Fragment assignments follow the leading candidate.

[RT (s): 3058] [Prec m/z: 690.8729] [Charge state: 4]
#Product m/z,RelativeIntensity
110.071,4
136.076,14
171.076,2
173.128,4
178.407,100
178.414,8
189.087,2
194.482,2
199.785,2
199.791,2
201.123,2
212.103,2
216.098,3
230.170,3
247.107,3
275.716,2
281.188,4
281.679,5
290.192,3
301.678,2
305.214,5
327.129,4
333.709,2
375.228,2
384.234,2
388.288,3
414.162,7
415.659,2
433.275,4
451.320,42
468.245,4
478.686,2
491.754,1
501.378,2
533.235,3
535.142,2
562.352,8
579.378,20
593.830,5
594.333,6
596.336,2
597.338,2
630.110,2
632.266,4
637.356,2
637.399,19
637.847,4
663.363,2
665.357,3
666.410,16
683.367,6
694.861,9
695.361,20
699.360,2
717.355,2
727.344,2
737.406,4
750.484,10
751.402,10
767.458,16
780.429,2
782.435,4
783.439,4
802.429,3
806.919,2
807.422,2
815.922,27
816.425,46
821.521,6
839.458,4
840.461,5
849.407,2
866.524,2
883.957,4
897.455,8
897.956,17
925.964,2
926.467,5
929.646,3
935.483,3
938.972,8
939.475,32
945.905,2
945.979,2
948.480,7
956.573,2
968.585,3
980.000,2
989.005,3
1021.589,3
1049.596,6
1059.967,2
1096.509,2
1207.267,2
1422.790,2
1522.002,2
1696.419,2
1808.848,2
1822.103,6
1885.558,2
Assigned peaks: 451.320: y1 +K[+304.2071]; 579.378: y2 +Q; 290.192: y2^2+; 666.410: y3 +S; 333.709: y3^2+; 767.458: y4 +T; 384.234: y4^2+; 866.524: y5 +V; 433.275: b2 +[+304.2071]-GA; 596.336: b3 +Y; 683.367: b4 +S; 782.435: b5 +V; 839.458: b6 +G; 1049.596: b8 +PL; 593.830: b9^2+ +H; 694.861: b11^2+ +SD; 751.402: b12^2+ +L; 815.922: b13^2+ +E; 897.455: b14^2+ +Y; 562.352: y2-NH3; 281.679: y2-NH3^2+; 375.228: y4-H2O^2+; 665.357: b4-H2O; 806.919: b13-H2O^2+; 938.972: b15-H2O^2+; 110.071: imm(H); 136.076: imm(Y); 305.214: tag ion; 594.333: b9^2+ M+1; 807.422: b13-H2O^2+ M+1; 816.425: b13^2+ M+1; 897.956: b14^2+ M+1
Sequence: [+304.2071]-GAYSVGPLHSDLEYTVTSQK[+304.2071] (high, 99%)
Chemical formula: C111[13C]14H196N26[15N]4O39
Theoretical neutral mass: 2759.4627 Da
Mass error: -0.1 ppm
Explained intensity: 46%
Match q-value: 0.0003
Measured neutral mass: 2759.462 Da

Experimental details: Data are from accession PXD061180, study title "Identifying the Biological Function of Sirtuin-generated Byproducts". In terms of species, the sample is from Homo sapiens. Sample details: strain: HCT116; material: cell lysate; extract: soluble fraction after 48-58 °C heat gradient; multiplexed treatments: water control, O-acetyl-ADP-ribose, ADP-ribose, nicotinamide, NAD, AMP (1 mM each). Cleaved with trypsin. Fragmentation was carried out by HCD, with Orbitrap Fusion Lumos as the instrument.